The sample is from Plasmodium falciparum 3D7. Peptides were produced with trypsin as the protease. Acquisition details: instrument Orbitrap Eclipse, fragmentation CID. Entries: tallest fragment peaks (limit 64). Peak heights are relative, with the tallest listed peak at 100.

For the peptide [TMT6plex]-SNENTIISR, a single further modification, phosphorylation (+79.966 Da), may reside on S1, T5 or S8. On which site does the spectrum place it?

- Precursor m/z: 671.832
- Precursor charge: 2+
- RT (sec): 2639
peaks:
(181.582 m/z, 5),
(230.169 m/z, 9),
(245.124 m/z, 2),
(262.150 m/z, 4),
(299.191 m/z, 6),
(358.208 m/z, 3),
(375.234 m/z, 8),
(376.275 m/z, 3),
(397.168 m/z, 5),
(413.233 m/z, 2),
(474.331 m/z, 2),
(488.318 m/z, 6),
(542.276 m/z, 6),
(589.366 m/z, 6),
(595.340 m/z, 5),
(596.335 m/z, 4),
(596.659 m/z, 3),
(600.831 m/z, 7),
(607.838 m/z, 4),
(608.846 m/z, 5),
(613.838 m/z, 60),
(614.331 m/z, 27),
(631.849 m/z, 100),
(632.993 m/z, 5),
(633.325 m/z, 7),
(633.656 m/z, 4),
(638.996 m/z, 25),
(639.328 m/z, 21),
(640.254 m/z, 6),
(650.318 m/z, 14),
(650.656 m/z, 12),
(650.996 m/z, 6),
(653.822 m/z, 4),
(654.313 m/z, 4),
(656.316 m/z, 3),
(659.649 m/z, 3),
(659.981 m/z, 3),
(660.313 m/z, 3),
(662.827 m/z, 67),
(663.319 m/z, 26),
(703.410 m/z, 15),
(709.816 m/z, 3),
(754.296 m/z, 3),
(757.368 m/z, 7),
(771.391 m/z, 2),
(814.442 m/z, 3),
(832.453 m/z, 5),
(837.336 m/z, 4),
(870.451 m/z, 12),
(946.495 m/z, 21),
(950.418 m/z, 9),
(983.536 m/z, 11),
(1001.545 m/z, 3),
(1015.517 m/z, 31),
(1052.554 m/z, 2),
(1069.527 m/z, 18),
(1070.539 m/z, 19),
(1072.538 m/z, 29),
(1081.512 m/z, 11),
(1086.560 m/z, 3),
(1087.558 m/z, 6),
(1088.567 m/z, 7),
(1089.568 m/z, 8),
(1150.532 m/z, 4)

ion(s): b(3) at 640.254, y(6) at 703.410 and y(8) at 946.495 | fits: S1 | does not fit: T5. Modification at S1 explains y(6) at 703.410, y(8) at 946.495 and b(7) at 1081.512; modification at S8 does not. Modification site S1, peptide [TMT6plex]-S[Phospho]NENTIISR.

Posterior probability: 99%
Annotated peaks: 230.169 (cleaved tag), 245.124 (y(2)-NH3), 262.150 (y(2)), 358.208 (y(3)-NH3), 375.234 (y(3)), 397.168 (b(1)), 413.233 (b(2)-H3PO4), 488.318 (y(4)), 542.276 (b(3)-H3PO4), 589.366 (y(5)), 640.254 (b(3)), 656.316 (b(4)-H3PO4), 662.827 (precursor-H2O 2+), 663.319 (precursor-NH3 2+), 703.410 (y(6)), 754.296 (b(4)), 757.368 (b(5)-H3PO4), 814.442 (y(7)-H2O), 832.453 (y(7)), 837.336 (b(5)-H2O), 870.451 (b(6)-H3PO4), 946.495 (y(8)), 950.418 (b(6)-H2O), 983.536 (b(7)-H3PO4), 1081.512 (b(7)), 1150.532 (b(8)-H2O)